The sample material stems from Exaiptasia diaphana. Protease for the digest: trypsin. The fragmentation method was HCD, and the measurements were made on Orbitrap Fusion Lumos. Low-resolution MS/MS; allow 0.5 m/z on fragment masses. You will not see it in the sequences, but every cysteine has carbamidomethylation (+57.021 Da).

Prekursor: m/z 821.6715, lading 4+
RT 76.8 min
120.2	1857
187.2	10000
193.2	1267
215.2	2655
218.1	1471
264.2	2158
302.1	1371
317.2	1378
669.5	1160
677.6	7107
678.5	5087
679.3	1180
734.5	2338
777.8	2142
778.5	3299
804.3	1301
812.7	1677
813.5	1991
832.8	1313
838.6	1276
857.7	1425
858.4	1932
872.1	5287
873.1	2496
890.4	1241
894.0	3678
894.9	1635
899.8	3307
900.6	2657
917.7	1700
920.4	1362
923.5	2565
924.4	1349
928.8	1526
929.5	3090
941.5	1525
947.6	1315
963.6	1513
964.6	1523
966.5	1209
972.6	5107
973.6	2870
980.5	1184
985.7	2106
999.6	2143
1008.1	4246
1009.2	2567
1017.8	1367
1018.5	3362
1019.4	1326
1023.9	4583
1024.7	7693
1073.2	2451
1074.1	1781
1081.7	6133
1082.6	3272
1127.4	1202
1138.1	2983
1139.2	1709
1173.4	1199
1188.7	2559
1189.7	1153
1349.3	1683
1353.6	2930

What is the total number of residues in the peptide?
31 residues in total.

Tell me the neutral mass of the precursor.
By the relation M = (m/z − 1.00728) × 4, M is 3282.657 Da.

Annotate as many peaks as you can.
187.2 = a2; 1081.7 = y20++; 872.1 = y16++; 972.6 = y18++; 1023.9 = y29+++; 1008.1 = y19++; 899.8 = y25+++ or b18-H2O++; 1138.1 = y21++; 215.2 = b2; 1188.7 = y22++; 734.5 = y13++; 985.7 = y28+++; 120.2 = imm. F; 1349.3 = y25++; 928.8 = y17++; 302.1 = a3; 838.6 = y23+++; 890.4 = b9-H2O

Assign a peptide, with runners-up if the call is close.
TLDDAAPSHTIFASNTSSLPIGEIAEVTNRR, 99%

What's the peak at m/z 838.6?
At m/z 838.6 the ion is y23+++, which denotes the last 23 residues (HTIFASNTSSLPIGEIAEVTNRR), charge 3+.

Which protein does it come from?
3-hydroxyacyl-CoA dehydrogenase (A0A913XAK5), residues 149 to 179.